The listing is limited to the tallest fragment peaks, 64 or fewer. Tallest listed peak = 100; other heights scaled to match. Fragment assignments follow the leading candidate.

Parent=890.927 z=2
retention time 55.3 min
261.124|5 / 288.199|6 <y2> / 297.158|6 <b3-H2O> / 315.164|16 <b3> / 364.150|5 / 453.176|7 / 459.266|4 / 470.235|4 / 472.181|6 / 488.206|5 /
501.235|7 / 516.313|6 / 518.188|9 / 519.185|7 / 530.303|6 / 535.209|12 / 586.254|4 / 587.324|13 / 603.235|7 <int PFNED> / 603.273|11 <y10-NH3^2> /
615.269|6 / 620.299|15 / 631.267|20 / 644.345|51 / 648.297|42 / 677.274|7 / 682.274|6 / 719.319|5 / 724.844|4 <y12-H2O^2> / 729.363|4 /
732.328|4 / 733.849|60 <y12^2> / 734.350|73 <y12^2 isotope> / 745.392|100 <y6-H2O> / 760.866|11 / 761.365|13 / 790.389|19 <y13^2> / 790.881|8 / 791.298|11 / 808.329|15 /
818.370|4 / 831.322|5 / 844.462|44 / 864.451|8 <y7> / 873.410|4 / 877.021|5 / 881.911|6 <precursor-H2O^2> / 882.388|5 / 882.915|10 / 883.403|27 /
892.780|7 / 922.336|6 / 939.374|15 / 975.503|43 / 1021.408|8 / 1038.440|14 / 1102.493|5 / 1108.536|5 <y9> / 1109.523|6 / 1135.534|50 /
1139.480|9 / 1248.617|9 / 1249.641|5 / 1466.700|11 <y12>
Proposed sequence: NSLPFNEDTTNM(ox)ILR (prob. 90%)
Formula: C75H121N21O27S
Calculated mass: 1779.8461 Da
Matched intensity: 36%
Backbone bonds with an ion: 5 of 14
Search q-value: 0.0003
Protein match: Sucrase-isomaltase, intestinal (SI, P14410)
Measured neutral mass: 1779.839 Da
Stretches of unproven order: N1-S2, P4-N6, E7-D8, T9-I13, L14-R15

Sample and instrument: Sample from Homo sapiens. The sample: material: esophagogastric junction tissue. Protease: trypsin. MS used: autoflex.